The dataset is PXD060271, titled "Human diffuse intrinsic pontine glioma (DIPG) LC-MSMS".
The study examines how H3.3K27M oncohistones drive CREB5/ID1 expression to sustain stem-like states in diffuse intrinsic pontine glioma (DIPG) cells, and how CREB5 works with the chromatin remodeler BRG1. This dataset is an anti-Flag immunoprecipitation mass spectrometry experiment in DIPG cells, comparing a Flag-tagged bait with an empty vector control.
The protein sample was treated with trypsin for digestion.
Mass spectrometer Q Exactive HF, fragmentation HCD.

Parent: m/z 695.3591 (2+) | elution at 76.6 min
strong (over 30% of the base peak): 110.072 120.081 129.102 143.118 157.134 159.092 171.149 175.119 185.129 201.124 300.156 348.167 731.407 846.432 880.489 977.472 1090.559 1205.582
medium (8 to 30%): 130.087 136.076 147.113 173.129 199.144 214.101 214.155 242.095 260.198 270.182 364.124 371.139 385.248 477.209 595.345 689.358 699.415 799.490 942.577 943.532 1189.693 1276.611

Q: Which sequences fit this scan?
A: LADLMDNSELIR [high, 99%]

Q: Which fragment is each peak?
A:
ion	m/z
a2	157.13
y1	175.12
b2	185.13
b3	300.16
y6	731.41
y7	846.43
y8	977.47
y9	1090.56
y10	1205.58
y11	1276.61

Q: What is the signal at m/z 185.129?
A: The peak at m/z 185.129 is b2: the first 2 residues (LA), charge 1+.